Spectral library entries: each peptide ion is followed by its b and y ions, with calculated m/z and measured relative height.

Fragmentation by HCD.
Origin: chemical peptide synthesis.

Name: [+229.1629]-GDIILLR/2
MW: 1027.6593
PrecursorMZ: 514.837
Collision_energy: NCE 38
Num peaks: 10
175.119 100 y1
287.192 4 b1
288.203 7 y2
401.287 5 y3
402.219 47 b2
627.455 24 y5
628.387 54 b4
741.471 36 b5
742.482 13 y6
854.555 7 b6

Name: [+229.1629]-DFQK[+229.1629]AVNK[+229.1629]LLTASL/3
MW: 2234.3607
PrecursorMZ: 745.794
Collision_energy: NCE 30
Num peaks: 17
132.102 8 y1
219.134 31 y2
345.197 58 b1
391.219 12 y4
489.295 54 b4^2
524.813 65 b5^2
574.347 100 b6^2
631.369 46 b7^2
808.529 27 y11^2
809.998 27 b8^2
866.540 27 b9^2
923.082 42 b10^2
946.093 69 y13^2
973.606 23 b11^2
1009.124 12 b12^2
1088.688 31 y8
1258.793 15 y10

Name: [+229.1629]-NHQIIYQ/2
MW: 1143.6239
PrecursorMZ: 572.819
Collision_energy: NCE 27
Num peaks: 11
147.076 30 y1
310.140 73 y2
361.711 100 b4^2
418.253 100 b5^2
423.224 9 y3
481.272 7 b2
499.785 36 b6^2
609.331 16 b3
722.415 35 b4
835.499 57 b5
998.562 15 b6

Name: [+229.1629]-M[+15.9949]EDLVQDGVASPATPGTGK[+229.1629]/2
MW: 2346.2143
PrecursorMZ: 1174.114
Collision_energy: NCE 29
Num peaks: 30
376.276 6 y1
377.206 3 b1
433.297 10 y2
506.248 4 b2
534.345 4 y3
591.366 3 y4
621.275 16 b3
688.419 100 y5
734.359 11 b4
789.467 19 y6
833.428 17 b5
860.504 3 y7
957.557 62 y8
961.486 8 b6
1044.589 27 y9
1076.513 31 b7
1115.626 26 y10
1214.694 3 y11
1232.603 15 b9
1271.716 44 y12
1303.640 13 b10
1386.743 10 y13
1390.672 18 b11
1514.801 13 y14
1558.762 4 b13
1613.870 5 y15
1659.810 10 b14
1726.954 8 y16
1841.981 2 y17
1971.023 1 y18

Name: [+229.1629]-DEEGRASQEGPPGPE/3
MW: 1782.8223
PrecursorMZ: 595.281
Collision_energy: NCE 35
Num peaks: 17
245.113 57 y2
302.135 4 y3
345.197 3 b1
399.187 11 y4
408.706 2 b5^2
474.240 3 b2
487.741 3 b7^2
496.240 10 y5
551.770 18 b8^2
603.282 4 b3
616.291 18 b9^2
644.802 100 b10^2
693.328 37 b11^2
741.855 13 b12^2
770.365 82 b13^2
1231.575 1 b9
1288.597 2 b10

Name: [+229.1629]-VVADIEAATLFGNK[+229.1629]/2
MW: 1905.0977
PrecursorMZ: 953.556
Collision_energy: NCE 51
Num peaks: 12
329.239 100 b1
376.276 13 y1
428.307 40 b2
490.319 5 y2
499.344 15 b3
547.340 8 y3
614.371 78 b4
694.409 4 y4
727.455 10 b5
856.498 9 b6
927.535 4 b7
998.572 2 b8

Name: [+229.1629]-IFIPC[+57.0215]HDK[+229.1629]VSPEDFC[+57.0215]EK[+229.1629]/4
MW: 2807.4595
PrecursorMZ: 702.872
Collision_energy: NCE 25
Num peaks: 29
333.178 22 y3^2
376.276 33 y1
406.712 11 y4^2
490.616 22 b8^3
505.318 56 y2
523.639 44 b9^3
552.650 67 b10^3
556.792 11 b7^2
577.273 33 y7^2
603.407 22 b3
628.015 33 b12^3
665.349 67 y3
666.357 100 b13^3
715.380 78 b14^3
736.027 11 y14^3
768.723 56 b15^3
784.955 11 b9^2
811.738 33 b16^3
812.417 44 y4
828.471 33 b10^2
848.953 11 y10^2
906.466 22 y11^2
927.444 11 y5
941.518 11 b12^2
974.996 11 y12^2
999.032 22 b13^2
1072.566 22 b14^2
1153.540 33 y7
1240.572 11 y8

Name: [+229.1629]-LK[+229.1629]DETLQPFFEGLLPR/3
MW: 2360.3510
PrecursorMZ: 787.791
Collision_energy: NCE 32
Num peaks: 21
272.172 6 y2
408.273 35 b3^2
472.794 13 b4^2
523.318 23 b5^2
538.300 10 y9^2
555.361 19 y5
579.860 35 b6^2
643.890 100 b7^2
684.404 6 y6
765.950 10 b9^2
831.472 13 y7
839.484 3 b10^2
904.006 3 b11^2
932.516 6 b12^2
978.541 6 y8
1045.629 6 b5
1075.594 55 y9
1158.714 6 b6
1203.652 6 y10
1286.772 10 b7
1546.826 3 y13

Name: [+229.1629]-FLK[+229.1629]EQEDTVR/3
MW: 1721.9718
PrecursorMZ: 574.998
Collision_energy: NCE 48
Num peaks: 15
175.119 100 y1
274.187 13 y2
375.235 66 y3
377.239 41 b1
424.294 15 b3^2
488.815 14 b4^2
490.262 9 y4
490.323 14 b2
552.845 7 b5^2
617.366 4 b6^2
619.305 2 y5
673.878 1 y9^2
674.879 14 b7^2
747.363 5 y6
876.406 3 y7

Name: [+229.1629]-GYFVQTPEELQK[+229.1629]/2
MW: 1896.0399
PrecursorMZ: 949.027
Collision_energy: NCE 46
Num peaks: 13
287.192 78 b1
376.276 26 y1
450.255 100 b2
504.334 13 y2
597.323 84 b3
617.418 8 y3
696.392 30 b4
746.461 3 y4
824.450 17 b5
875.504 1 y5
925.498 3 b6
972.556 5 y6
1073.604 1 y7

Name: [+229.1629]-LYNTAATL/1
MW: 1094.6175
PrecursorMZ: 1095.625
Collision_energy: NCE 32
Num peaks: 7
343.254 85 b1
506.318 68 b2
620.361 71 b3
721.408 75 b4
792.445 100 b5
863.482 92 b6
964.530 40 b7

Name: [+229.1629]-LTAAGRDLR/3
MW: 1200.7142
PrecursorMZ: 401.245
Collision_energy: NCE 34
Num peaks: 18
175.119 43 y1
280.169 2 y4^2
288.203 88 y2
308.680 3 y5^2
343.254 19 b1
344.198 4 y6^2
379.717 7 y7^2
400.253 13 b6^2
403.230 23 y3
430.241 25 y8^2
444.302 38 b2
457.766 100 b7^2
514.309 11 b8^2
515.339 51 b3
586.376 8 b4
643.398 4 b5
687.390 1 y6
859.474 1 y8

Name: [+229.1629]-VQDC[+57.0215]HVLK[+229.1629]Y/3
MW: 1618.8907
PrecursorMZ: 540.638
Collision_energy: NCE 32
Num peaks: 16
182.081 1 y1
329.239 3 b1
435.210 63 b5^2
444.779 6 y5^2
457.297 4 b2
484.745 24 b6^2
524.794 15 y6^2
539.339 43 y2
541.287 18 b7^2
572.324 55 b3
652.423 100 y3
732.355 67 b4
751.492 45 y4
869.414 12 b5
888.550 2 y5
968.482 1 b6

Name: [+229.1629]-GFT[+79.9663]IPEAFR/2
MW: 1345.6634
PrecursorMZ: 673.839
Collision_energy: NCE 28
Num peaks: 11
175.119 52 y1
287.192 15 b1
322.187 7 y2
393.224 58 y3
434.260 16 b2
615.274 25 b3
619.320 100 y5
728.358 13 b4
732.404 94 y6
954.453 8 b6
1025.491 4 b7